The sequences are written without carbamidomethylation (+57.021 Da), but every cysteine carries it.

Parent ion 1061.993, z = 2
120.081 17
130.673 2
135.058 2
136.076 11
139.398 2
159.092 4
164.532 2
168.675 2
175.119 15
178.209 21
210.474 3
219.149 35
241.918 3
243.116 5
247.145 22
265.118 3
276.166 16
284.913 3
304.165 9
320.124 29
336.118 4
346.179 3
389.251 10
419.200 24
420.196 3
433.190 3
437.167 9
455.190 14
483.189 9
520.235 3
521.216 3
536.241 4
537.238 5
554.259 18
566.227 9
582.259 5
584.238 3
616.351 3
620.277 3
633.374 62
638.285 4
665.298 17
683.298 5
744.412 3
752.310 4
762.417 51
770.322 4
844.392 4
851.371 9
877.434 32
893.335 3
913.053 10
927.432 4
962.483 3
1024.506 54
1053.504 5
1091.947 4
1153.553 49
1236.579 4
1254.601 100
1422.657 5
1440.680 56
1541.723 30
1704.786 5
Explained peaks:
* 175.119 = y1 +R
* 276.166 = y2 +T
* 389.251 = y3 +L
* 633.374 = y5 +PF
* 762.417 = y6 +E
* 877.434 = y7 +D
* 1024.506 = y8 +F
* 1153.553 = y9 +E
* 1254.601 = y10 +T
* 1440.680 = y11 +W
* 1541.723 = y12 +T
* 1704.786 = y13 +Y
* 247.145 = b2 +VF
* 304.165 = b3 +G
* 419.200 = b4 +D
* 582.259 = b5 +Y
* 683.298 = b6 +T
* 616.351 = y5-NH3
* 744.412 = y6-H2O
* 1236.579 = y10-H2O
* 1422.657 = y11-H2O
* 844.392 = y13-NH3^2
* 665.298 = b6-H2O
* 851.371 = b7-H2O
* 219.149 = a2
* 554.259 = a5
* 265.118 = int(YT)
* 320.124 = int(FGD)
* 336.118 = int(GDY)
* 437.167 = int(GDYT)
* 483.189 = int(FGDY)
* 566.227 = int(DYTW)
* 120.081 = imm(F)
* 136.076 = imm(Y)
* 159.092 = imm(W)
* 420.196 = b4 M+1
Peptide matches:
- VFGDYTWTEFDEPFLTR (confidence 0.99)
Modified residues: none; Calculated mass: 2121.9684 Da; Intensity explained: 86%; Cleavages seen: 14 of 16; Measured neutral mass: 2121.971 Da; Specificity: one end was not made by the enzyme

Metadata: The sample: run type: standard; material: synthetic tryptic peptide pool. Mass spectrometer: Orbitrap Fusion ETD. Fragmentation method: HCD. Origin: chemical peptide synthesis.